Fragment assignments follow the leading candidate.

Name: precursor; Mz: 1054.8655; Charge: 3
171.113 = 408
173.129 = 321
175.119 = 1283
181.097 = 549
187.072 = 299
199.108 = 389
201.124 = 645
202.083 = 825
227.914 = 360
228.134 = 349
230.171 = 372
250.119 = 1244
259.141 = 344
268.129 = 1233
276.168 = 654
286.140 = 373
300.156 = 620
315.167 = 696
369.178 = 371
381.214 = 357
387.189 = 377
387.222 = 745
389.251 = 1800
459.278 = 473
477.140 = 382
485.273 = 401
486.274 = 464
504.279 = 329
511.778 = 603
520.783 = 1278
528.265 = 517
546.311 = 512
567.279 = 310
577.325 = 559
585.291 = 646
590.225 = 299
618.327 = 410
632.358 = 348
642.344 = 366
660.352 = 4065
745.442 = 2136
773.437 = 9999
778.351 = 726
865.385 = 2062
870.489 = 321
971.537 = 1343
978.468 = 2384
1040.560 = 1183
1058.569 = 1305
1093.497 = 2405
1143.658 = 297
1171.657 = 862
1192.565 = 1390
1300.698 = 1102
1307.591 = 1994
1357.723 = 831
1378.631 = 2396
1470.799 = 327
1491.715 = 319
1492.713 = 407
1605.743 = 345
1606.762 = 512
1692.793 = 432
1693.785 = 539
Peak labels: 773.437 b5, 660.352 b4, 1093.497 y9, 1378.631 y12, 978.468 y8, 745.442 a5, 865.385 y7, 1307.591 y11, 389.251 y3, 1192.565 y10, 971.537 b7, 1058.569 b8, 175.119 y1, 268.129 int(PTS-H2O), 1040.560 b8-H2O, 1300.698 b10, 1171.657 b9, 1357.723 b11, 202.083 int(SN), 778.351 y6, 315.167 int(SNL), 276.168 y2, 585.291 int(PTSLEG), 201.124 int(SL), 300.156 int(LEG), 181.097 int(PT-H2O), 1693.785 y15 isotope, 528.265 int(PTSLE), 546.311 b3, 459.278 b2, 1692.793 y15, 618.327 y5, 171.113 int(GL), 1492.713 y13 isotope, 199.108 int(PT), 477.140 int(SC(+57.02)ND), 387.189 int(SLEG), 286.140 int(PTS), 230.171 tag ion, 642.344 b4-H2O, 228.134 int(NL), 632.358 a4, 1605.743 y14, 259.141 y2-NH3, 504.279 y4, 1470.799 b12, 870.489 b6, 173.129 int(SL-CO), 1491.715 y13, 187.072 int(EG), 1143.658 a9
Sequences that fit:
* (+229.16)-TQSNLPTSLEGLSNLADVDLSC(+57.02)NDLTR - 99%
PTMs: a TMT 6/10/11-plex tag on the N-terminus and carbamidomethylation on C22; Explained intensity: 88%; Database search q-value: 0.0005; From protein: Protein flightless-1 homolog (FLII, Q13045); Species: Homo sapiens; Residues the ladder does not order: T1-Q2

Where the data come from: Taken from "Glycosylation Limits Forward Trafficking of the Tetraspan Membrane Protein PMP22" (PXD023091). This one is from Homo sapiens. The study asks how N-glycosylation and ER quality control factors limit plasma membrane trafficking of PMP22 and its Charcot-Marie-Tooth disease variants. Myc-tagged wild type, glycosylation-deficient N41Q and unstable L16P PMP22 were expressed in HEK293 cells and co-immunoprecipitated with anti-myc beads; interacting proteins were quantified by TMT 6-plex against mock (untagged) controls. Sample details: strain: HEK293; material: cell lysate; treatment: anti-myc co-immunoprecipitation (PMP22 bait); extract: anti-myc immunoprecipitate; method: TMT 6-plex, MudPIT LC-MS/MS. Digest: trypsin. Ions fragmented via HCD.